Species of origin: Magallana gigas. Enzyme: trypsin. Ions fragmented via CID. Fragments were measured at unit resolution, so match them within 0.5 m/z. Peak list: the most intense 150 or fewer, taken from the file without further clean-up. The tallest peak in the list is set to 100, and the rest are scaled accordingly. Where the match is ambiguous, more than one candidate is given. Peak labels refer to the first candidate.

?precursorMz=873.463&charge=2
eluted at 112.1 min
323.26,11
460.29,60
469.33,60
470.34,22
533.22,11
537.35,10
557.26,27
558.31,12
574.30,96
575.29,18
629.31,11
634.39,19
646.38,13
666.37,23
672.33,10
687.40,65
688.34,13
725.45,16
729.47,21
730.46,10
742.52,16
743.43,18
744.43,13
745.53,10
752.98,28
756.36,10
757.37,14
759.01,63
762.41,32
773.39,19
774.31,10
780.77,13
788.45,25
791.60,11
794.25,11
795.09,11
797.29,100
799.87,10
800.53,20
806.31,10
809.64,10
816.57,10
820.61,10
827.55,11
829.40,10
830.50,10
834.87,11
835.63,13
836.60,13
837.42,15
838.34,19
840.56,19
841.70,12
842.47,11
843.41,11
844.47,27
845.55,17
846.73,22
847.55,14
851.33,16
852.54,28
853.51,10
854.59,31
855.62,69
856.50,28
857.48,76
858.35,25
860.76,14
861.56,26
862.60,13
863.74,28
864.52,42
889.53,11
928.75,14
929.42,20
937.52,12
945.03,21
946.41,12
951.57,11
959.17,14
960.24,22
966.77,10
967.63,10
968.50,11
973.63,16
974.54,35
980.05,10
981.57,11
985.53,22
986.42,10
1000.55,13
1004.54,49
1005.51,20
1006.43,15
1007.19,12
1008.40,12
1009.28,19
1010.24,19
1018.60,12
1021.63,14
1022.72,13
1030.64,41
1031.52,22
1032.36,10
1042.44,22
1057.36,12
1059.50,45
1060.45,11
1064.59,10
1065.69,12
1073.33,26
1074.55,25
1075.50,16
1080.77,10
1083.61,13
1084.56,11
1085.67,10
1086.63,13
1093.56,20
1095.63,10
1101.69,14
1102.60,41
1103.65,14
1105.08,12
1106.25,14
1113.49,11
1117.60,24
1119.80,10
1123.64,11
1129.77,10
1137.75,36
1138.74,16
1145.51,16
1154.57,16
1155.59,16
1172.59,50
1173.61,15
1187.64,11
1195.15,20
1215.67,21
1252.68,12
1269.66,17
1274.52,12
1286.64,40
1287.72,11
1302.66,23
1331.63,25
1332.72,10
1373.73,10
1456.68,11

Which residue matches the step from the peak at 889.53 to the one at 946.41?
Gap 56.88: glycine (G), residue mass 57.02.

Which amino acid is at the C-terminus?
Arginine [R].

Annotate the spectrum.
460.29 = y4; 574.30 = y5 +N; 687.40 = y6 +I; 800.53 = y7 +I; 857.48 = y8 +G; 1004.54 = y9 +F; 1117.60 = y10 +L; 629.31 = b6; 889.53 = b8 +LF; 946.41 = b9 +G; 1059.50 = b10 +I; 1172.59 = b11 +I; 1286.64 = b12 +N; 557.26 = y5-NH3; 929.42 = b9-NH3; 1154.57 = b11-H2O; 1155.59 = b11-NH3; 1269.66 = b12-NH3; 864.52 = parent-H2O^2; 558.31 = y5-NH3+i; 575.29 = y5+i; 688.34 = y6+i; 858.35 = y8+i; 1005.51 = y9+i; 1060.45 = b10+i; 1173.61 = b11+i; 1287.72 = b12+i

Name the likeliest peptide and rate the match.
* AVTNNELFGIINPSTR, 99%

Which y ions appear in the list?
y4, y5, y6, y7, y8, y9 and y10.